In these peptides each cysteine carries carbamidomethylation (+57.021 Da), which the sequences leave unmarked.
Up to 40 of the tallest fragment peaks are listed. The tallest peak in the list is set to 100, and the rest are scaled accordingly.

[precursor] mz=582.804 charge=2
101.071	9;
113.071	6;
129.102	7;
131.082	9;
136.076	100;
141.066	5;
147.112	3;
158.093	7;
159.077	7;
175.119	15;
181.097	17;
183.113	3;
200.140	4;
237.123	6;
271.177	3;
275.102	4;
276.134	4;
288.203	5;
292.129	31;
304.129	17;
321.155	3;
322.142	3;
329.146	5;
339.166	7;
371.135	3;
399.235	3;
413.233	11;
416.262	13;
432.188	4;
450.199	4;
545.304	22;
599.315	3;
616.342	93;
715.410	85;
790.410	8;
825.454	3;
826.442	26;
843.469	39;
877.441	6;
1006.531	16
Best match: GTYQVAEQIR
Reliability: 99%
Modified residues: none
Observed mass: 1163.593 Da
Fragment ions: imm(Q) 101.07; a2 131.08; imm(Y) 136.08; b2-H2O 141.07; y1-NH3 158.09; b2 159.08; y1 175.12; y2-NH3 271.18; y2 288.20; YQ internal 292.13; b3-H2O 304.13; b3 322.14; AEQ internal 329.15; y3-NH3 399.24; y7-H2O 2+ 413.23; y3 416.26; b4-H2O 432.19; b4 450.20; y4 545.30; y5-NH3 599.32; y5 616.34; y6 715.41; y7-H2O 825.45; y7-NH3 826.44; y7 843.47; y8 1006.53

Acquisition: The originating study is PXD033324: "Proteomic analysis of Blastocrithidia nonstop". Cell pellets lysed in SDT buffer, FASP digestion with trypsin; nanoLC on C18 (100 min gradient) coupled to an Orbitrap Elite, data-dependent top 10 HCD MS/MS. Peptides were generated by digestion with trypsin. Fragmentation: HCD; instrument: LTQ Orbitrap Elite.